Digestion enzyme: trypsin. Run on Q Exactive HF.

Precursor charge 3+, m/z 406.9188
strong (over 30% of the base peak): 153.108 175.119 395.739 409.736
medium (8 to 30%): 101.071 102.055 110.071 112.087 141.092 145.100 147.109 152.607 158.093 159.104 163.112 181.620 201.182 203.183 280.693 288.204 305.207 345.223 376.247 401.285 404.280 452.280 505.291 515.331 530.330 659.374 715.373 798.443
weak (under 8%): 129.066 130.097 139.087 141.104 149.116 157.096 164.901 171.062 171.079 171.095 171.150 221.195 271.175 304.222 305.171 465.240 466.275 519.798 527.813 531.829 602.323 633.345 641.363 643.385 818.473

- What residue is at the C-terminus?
  Arginine (R)

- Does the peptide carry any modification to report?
  Yes, as follows: an iTRAQ 8-plex tag on the N-terminus.

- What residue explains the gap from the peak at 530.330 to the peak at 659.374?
  The residue matching the gap of 129.044 is glutamate (E), residue mass 129.043.

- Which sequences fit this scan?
  (+304.21)-VREELLR, probability 0.99

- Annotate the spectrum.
  102.055 → imm E
112.087 → imm R-17
158.093 → y1-17
175.119 → y1
271.175 → y2-17
280.693 → b2^2
288.204 → y2
401.285 → y3
404.280 → b1
409.736 → b4^2
466.275 → b5^2
530.330 → y4
641.363 → y5-18
659.374 → y5
798.443 → y6-17
818.473 → b4

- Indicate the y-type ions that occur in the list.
  y1, y2, y3, y4 and y5.

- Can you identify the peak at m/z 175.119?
  The peak at m/z 175.119 is y1: the last residue (R), charge 1+.

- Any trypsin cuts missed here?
  Yes; the enzyme missed 1, after R2.